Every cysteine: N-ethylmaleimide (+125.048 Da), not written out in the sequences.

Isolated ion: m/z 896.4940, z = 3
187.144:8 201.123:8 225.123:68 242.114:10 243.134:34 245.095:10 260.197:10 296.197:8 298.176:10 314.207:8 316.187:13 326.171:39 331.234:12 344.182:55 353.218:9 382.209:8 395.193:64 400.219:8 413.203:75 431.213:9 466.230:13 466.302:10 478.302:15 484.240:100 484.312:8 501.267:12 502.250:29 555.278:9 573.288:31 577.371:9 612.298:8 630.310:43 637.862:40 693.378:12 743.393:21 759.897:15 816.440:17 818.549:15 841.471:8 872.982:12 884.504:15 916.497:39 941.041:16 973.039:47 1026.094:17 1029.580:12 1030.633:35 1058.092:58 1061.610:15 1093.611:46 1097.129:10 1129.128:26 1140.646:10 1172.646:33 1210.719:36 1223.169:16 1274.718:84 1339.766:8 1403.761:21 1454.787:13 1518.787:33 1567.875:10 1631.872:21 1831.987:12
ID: [Acetyl]-SLTSAAGIISLLDEPM[Oxidation]PDLKVFALK (confident, 99%)
Modified residues: acetylation on the N-terminus and oxidation on M16 | Chemical formula: C122H203N27O38S | Theoretical neutral mass: 2686.4503 Da | Error: +3.7 ppm | Intensity explained: 88% | Bond coverage: 19 of 24 | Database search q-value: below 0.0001 | Protein match: 26S proteasome non-ATPase regulatory subunit 1 (Rpn2, Q9V3P6) | Species: Drosophila melanogaster | Neutral mass: 2686.460 Da
Assigned peaks:
ion	m/z
int IS	201.123
b2-H2O	225.123
b2	243.134
int PM[Oxidation]	245.095
y2	260.197
y3-NH3	314.207
a3	316.187
b3-H2O	326.171
y3	331.234
b3	344.182
b4-H2O	413.203
b4	431.213
y4	478.302
b5-H2O	484.240
b5	502.250
b6-H2O	555.278
b6	573.288
y5	577.371
b7-H2O	612.298
b7	630.310
y11 2+	637.862
y12-H2O 2+	693.378
b8	743.393
y13 2+	759.897
y14 2+	816.440
y7	818.549
y15 2+	872.982
y16-CH4SO 2+	884.504
y16 2+	916.497
y17-CH4SO 2+	941.041
y17 2+	973.039
y19-CH4SO 2+	1026.094
y18 2+	1029.580
y9	1030.633
y19 2+	1058.092
y20-CH4SO 2+	1061.610
y20 2+	1093.611
y21-CH4SO 2+	1097.129
y21 2+	1129.128
y22-CH4SO 2+	1140.646
y22 2+	1172.646
y11-CH4SO	1210.719
y23 2+	1223.169
y11	1274.718
y12-CH4SO	1339.766
y12	1403.761
y13-CH4SO	1454.787
y13	1518.787
y14-CH4SO	1567.875
y14	1631.872
y16	1831.987

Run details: Derived from Drosophila melanogaster. Sample details: strain: S2R+; material: cells; genotype: control knockdown (lacZ dsRNA). Protease: trypsin. The fragmentation method was HCD, and the measurements were made on Q Exactive Plus.